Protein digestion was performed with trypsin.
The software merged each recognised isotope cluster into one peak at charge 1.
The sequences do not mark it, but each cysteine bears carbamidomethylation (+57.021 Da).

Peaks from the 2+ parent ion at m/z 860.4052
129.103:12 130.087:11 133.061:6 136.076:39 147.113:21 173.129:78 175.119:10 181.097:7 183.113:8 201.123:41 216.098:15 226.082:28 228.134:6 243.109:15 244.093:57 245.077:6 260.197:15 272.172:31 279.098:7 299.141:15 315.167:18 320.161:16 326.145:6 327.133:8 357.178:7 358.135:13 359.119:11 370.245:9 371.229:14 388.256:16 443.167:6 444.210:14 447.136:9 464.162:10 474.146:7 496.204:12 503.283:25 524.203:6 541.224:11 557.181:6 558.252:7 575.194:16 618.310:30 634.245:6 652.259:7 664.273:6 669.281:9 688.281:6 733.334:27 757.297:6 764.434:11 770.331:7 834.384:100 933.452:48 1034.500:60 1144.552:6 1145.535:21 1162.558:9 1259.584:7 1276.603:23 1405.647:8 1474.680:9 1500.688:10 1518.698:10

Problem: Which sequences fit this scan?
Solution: SLNENQTVTDDDQIK
Confidence in the match: 0.99

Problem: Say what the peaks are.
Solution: y1-H2O 129.103, y1-NH3 130.087, y1 147.113, a2 173.129, b2-H2O 183.113, b2 201.123, internal-NE-CO 216.098, internal-NE-H2O 226.082, internal-LN 228.134, internal-NQ 243.109, internal-NE 244.093, y2 260.197, b3 315.167, internal-LNE 357.178, internal-NEN 358.135, internal-DDQ 359.119, y3-H2O 370.245, y3-NH3 371.229, y3 388.256, b4 444.210, internal-TDDD 447.136, internal-DDDQ 474.146, y4 503.283, b5-NH3 541.224, b5 558.252, y5 618.310, b6-NH3 669.281, y6 733.334, b7-NH3 770.331, y7 834.384, y8 933.452, y9 1034.500, y10-H2O 1144.552, y10-NH3 1145.535, y10 1162.558, y11-NH3 1259.584, y11 1276.603, y12 1405.647